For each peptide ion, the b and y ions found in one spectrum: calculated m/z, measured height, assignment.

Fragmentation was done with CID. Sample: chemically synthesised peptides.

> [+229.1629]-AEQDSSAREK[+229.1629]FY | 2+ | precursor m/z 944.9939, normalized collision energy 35
[301.21, 4] [b1]|[430.25, 14] [b2]|[558.31, 9] [b3]|[602.29, 3] [b9^2]|[608.83, 41] [y8^2]|
[666.34, 4] [y9^2]|[673.34, 97] [b4]|[686.41, 18] [y3]|[730.37, 26] [y10^2]|[760.37, 4] [b5]|
[780.92, 21] [b10^2]|[794.89, 3] [y11^2]|[815.45, 12] [y4]|[847.40, 5] [b6]|[854.46, 28] [b11^2]|
[918.44, 5] [b7]|[971.55, 4] [y5]|[1042.59, 5] [y6]|[1074.54, 8] [b8]|[1129.62, 5] [y7]|
[1203.58, 14] [b9]|[1216.65, 100] [y8]|[1331.68, 7] [y9]|[1459.74, 8] [y10]|[1588.78, 5] [y11]

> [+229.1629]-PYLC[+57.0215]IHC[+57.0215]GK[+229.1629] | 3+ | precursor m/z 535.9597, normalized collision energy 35
[297.17, 4] [y3^2]|[365.70, 44] [y4^2]|[376.28, 12] [y1]|[422.24, 6] [y5^2]|[433.30, 67] [y2]|
[490.29, 9] [b2]|[502.25, 5] [y6^2]|[507.28, 57] [b6^2]|[558.80, 2] [y7^2]|[587.29, 22] [b7^2]|
[593.33, 100] [y3]|[603.37, 12] [b3]|[615.80, 3] [b8^2]|[640.33, 2] [y8^2]|[730.39, 23] [y4]|
[763.40, 24] [b4]|[843.47, 2] [y5]|[876.49, 48] [b5]|[1013.54, 3] [b6]

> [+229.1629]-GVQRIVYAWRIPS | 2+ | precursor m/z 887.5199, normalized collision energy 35
[386.26, 3] [b2]|[472.29, 2] [y4]|[514.32, 2] [b3]|[523.32, 2] [b7^2]|[558.84, 5] [b8^2]|
[651.88, 7] [b9^2]|[658.37, 3] [y5]|[670.42, 7] [b4]|[694.89, 3] [y11^2]|[729.40, 5] [y6]|
[729.93, 65] [b10^2]|[744.43, 2] [y12^2]|[783.50, 3] [b5]|[786.47, 17] [b11^2]|[835.00, 100] [b12^2]|
[892.47, 2] [y7]|[991.54, 3] [y8]|[1045.64, 3] [b7]|[1104.62, 7] [y9]|[1116.67, 5] [b8]|
[1302.75, 3] [b9]

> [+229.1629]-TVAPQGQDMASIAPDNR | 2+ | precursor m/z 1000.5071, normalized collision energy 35
[289.16, 15] [y2]|[331.22, 12] [b1]|[430.29, 25] [b2]|[501.24, 57] [y4]|[572.28, 18] [y5]|
[685.36, 5] [y6]|[726.43, 8] [b5]|[750.35, 4] [y14^2]|[772.39, 11] [y7]|[783.46, 3] [b6]|
[785.87, 2] [y15^2]|[843.43, 7] [y8]|[911.51, 8] [b7]|[974.47, 59] [y9]|[1026.54, 45] [b8]|
[1089.50, 9] [y10]|[1157.58, 7] [b9]|[1217.56, 2] [y11]|[1228.62, 13] [b10]|[1274.58, 14] [y12]|
[1315.65, 9] [b11]|[1402.64, 2] [y13]|[1428.74, 15] [b12]|[1499.69, 100] [y14]|[1570.73, 24] [y15]|
[1669.80, 10] [y16]|[1711.85, 30] [b15]|[1825.90, 3] [b16]

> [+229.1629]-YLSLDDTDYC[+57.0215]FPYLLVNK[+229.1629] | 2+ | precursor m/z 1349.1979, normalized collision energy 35
[376.28, 2] [y1]|[393.23, 5] [b1]|[490.32, 20] [y2]|[506.32, 16] [b2]|[589.39, 22] [y3]|
[593.35, 15] [b3]|[702.47, 24] [y4]|[706.43, 11] [b4]|[815.56, 15] [y5]|[821.46, 58] [b5]|
[936.49, 76] [b6]|[938.97, 3] [y13^2]|[978.62, 6] [y6]|[1037.54, 11] [b7]|[1075.67, 86] [y7]|
[1152.56, 100] [b8]|[1153.08, 40] [y17^2]|[1222.74, 30] [y8]|[1315.63, 20] [b9]|[1382.77, 18] [y9]|
[1475.66, 29] [b10]|[1545.83, 63] [y10]|[1622.72, 44] [b11]|[1660.86, 10] [y11]|[1719.78, 2] [b12]|
[1761.91, 35] [y12]|[1876.94, 23] [y13]|[1882.84, 9] [b13]|[1991.96, 9] [y14]|[1995.92, 12] [b14]

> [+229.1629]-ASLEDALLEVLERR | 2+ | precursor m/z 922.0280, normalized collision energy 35
[301.21, 4] [b1]|[331.22, 4] [y2]|[388.24, 5] [b2]|[501.32, 5] [b3]|[549.84, 4] [y9^2]|
[573.35, 1] [y4]|[607.35, 1] [y10^2]|[630.37, 17] [b4]|[672.42, 9] [y5]|[728.41, 2] [y12^2]|
[745.39, 100] [b5]|[771.93, 4] [y13^2]|[801.46, 2] [y6]|[816.43, 12] [b6]|[834.97, 27] [b13^2]|
[929.51, 13] [b7]|[1027.63, 3] [y8]|[1042.60, 11] [b8]|[1098.66, 64] [y9]|[1171.64, 23] [b9]|
[1213.69, 10] [y10]|[1270.71, 10] [b10]|[1342.73, 1] [y11]|[1383.79, 7] [b11]|[1512.84, 18] [b12]|
[1542.85, 1] [y13]|[1668.94, 33] [b13]

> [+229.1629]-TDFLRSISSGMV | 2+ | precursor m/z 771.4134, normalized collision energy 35
[331.22, 5] [b1]|[446.24, 40] [b2]|[475.27, 8] [b6^2]|[480.21, 2] [y5]|[531.81, 4] [b7^2]|
[548.79, 4] [y10^2]|[575.33, 7] [b8^2]|[593.31, 7] [b3]|[606.31, 14] [y11^2]|[618.84, 5] [b9^2]|
[647.35, 32] [b10^2]|[680.33, 5] [y7]|[706.40, 7] [b4]|[712.87, 100] [b11^2]|[836.43, 4] [y8]|
[862.50, 3] [b5]|[949.51, 4] [y9]|[1062.61, 3] [b7]|[1096.58, 41] [y10]|[1149.65, 1] [b8]|
[1211.61, 6] [y11]|[1293.70, 4] [b10]|[1424.74, 1] [b11]

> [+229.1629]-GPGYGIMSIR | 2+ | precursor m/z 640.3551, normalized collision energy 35
[287.19, 25] [b1]|[288.20, 10] [y2]|[375.24, 8] [y3]|[384.24, 2] [b2]|[441.27, 11] [b3]|
[448.74, 1] [y8^2]|[497.26, 10] [y9^2]|[506.28, 11] [y4]|[604.33, 28] [b4]|[619.36, 36] [y5]|
[661.35, 57] [b5]|[676.38, 25] [y6]|[774.43, 86] [b6]|[839.44, 12] [y7]|[896.47, 8] [y8]|
[905.48, 56] [b7]|[992.51, 57] [b8]|[993.52, 100] [y9]|[1105.59, 35] [b9]

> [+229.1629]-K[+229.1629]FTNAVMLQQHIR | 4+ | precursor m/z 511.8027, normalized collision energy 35
[175.12, 6] [y1]|[213.13, 1] [y3^2]|[288.20, 5] [y2]|[294.22, 1] [b1^2]|[341.19, 3] [y5^2]|
[342.20, 1] [y8^3]|[367.75, 5] [b2^2]|[397.74, 4] [y6^2]|[403.89, 2] [y10^3]|[418.28, 4] [b3^2]|
[425.26, 19] [y3]|[437.57, 73] [y11^3]|[463.26, 13] [y7^2]|[475.30, 40] [b4^2]|[486.59, 40] [y12^3]|
[548.31, 3] [y9^2]|[553.32, 27] [y4]|[560.35, 100] [b6^2]|[586.34, 15] [b11^3]|[587.43, 3] [b1]|
[605.33, 6] [y10^2]|[624.03, 15] [b12^3]|[625.87, 89] [b7^2]|[655.85, 20] [y11^2]|[681.38, 29] [y5]|
[682.41, 31] [b8^2]|[729.39, 1] [y12^2]|[746.44, 11] [b9^2]|[794.46, 11] [y6]|[810.47, 6] [b10^2]|
[925.50, 5] [y7]